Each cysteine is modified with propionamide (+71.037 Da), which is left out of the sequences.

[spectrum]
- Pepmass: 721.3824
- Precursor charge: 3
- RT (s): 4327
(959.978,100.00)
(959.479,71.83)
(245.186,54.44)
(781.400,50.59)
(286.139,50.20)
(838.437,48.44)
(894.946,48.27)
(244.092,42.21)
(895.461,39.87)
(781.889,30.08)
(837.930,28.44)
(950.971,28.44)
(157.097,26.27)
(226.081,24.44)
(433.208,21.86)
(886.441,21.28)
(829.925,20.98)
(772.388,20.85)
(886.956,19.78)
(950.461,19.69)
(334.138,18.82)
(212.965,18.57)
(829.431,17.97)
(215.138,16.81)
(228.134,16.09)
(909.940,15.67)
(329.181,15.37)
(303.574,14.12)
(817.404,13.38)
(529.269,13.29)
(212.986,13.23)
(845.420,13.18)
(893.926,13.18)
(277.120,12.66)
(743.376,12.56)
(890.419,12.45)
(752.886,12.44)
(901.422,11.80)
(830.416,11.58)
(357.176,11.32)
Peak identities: y2 +LI (245.186) | b2 +VG (157.097) | b3 +E (286.139) | b4 +F (433.208) | b15²⁺ (781.400) | b16²⁺ +I (837.930) | b18²⁺ +NE (959.479) | b15-H2O²⁺ (772.388) | b16-NH3²⁺ (829.431) | b17-NH3²⁺ (886.441) | b18-NH3²⁺ (950.971) | int TI (215.138) | int NE-H2O (226.081) | int IN (228.134) | int NE (244.092) | int EF (277.120) | int TIN (329.181) | int GEF (334.138) | int INE (357.176) | b16²⁺ M+1 (838.437) | b18²⁺ M+1 (959.978)
Likeliest peptide: VGEFSGANKEKLEATINELI (probable, 90%)
Calculated monoisotopic mass: 2161.1267 Da
Mass error: -0.6 ppm
Matched intensity: 66%
Bonds covered: 6 of 19
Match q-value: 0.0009
Protein: Thioredoxin (TXN, O97680)
Taxon: Bos taurus

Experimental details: The sample was taken from Bos taurus. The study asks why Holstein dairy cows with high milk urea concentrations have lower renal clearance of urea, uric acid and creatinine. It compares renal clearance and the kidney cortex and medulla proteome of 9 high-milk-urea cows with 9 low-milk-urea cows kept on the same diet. The sample: strain: German Holstein; material: kidney cortex and medulla; medium: total mixed ration, 15% crude protein. Digest: trypsin. Spectra were acquired on Q Exactive HF.